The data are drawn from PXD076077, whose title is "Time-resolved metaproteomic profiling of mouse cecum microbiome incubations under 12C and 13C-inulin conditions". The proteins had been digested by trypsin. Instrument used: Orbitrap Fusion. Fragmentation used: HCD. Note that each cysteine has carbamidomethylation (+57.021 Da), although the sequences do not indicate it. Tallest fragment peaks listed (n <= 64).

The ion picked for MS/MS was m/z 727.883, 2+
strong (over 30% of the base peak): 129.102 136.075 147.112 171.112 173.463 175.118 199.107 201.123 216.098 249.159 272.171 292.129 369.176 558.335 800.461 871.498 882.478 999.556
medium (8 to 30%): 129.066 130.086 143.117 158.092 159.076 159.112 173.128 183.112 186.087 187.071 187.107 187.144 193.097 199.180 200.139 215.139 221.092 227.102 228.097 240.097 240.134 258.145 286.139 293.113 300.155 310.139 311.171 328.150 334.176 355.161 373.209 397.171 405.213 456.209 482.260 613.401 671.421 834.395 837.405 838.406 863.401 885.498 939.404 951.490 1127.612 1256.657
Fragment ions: 175.118 (y1 +R), 558.335 (y5), 671.421 (y6 +L), 800.461 (y7 +E), 871.498 (y8 +A), 999.556 (y9 +Q), 1127.612 (y10 +Q), 1256.657 (y11 +E), 199.107 (b2 +TP), 328.150 (b3 +E), 456.209 (b4 +Q), 158.092 (y1-NH3), 310.139 (b3-H2O), 171.112 (a2), 300.155 (a3), 355.161 (PEQ internal)
Proposed sequence: TPEQQAELANVVR
Certainty: 99%
Other candidates: none
Explained intensity: 28% | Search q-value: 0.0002 | Measured neutral mass: 1453.751 Da | Residues whose order the peaks leave open: T1-P2, A9-V12